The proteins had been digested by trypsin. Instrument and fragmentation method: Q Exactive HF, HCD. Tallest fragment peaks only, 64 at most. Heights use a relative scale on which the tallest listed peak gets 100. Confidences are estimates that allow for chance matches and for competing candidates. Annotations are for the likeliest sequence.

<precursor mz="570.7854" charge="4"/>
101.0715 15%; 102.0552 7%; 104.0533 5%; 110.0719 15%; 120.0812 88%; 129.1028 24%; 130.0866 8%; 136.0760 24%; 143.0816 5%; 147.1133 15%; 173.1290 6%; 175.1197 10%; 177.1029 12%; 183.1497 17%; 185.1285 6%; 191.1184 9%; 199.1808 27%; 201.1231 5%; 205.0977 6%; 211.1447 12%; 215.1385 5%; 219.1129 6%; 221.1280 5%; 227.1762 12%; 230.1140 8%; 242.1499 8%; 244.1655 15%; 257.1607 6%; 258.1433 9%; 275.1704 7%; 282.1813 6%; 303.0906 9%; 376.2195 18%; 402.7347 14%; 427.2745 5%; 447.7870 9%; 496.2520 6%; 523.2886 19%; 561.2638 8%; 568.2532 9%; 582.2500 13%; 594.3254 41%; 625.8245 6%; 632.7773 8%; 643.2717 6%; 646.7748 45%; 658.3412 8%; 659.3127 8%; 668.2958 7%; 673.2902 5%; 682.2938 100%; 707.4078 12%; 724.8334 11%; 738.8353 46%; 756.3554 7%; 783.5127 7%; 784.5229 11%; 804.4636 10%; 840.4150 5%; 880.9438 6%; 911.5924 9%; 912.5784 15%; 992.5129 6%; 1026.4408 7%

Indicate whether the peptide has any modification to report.
Negative.

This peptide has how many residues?
Peptide length = 21 residues.

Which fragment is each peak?
imm(Q) = 101.0715, imm(E) = 102.0552, imm(M) = 104.0533, imm(H) = 110.0719, imm(F) = 120.0812, y1-H2O = 129.1028, y1-NH3 = 130.0866, y1 = 147.1133, int(LP-CO) = 183.1497, int(AL) = 185.1285, int(AF-CO) = 191.1184, int(LP) = 211.1447, int(AF) = 219.1129, int(TQ) = 230.1140, y2-H2O = 257.1607, y2-NH3 = 258.1433, y2 = 275.1704, int(ALP) = 282.1813, y3 = 376.2195, y7++ = 402.7347, y4 = 523.2886, b11++ = 582.2500, y5 = 594.3254, b12++ = 646.7748, b13-H2O++ = 673.2902, b13++ = 682.2938, y6 = 707.4078, b14++ = 738.8353, y7 = 804.4636, b10 = 1026.4408

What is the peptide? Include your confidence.
1) KGDTFSCMVGHEALPLAFTQK (confidence 99%)

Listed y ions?
y1, y2, y3, y4, y5, y6 and y7.

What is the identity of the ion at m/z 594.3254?
That's y5 at m/z 594.3254, in other words the last 5 residues (AFTQK), charge 1+.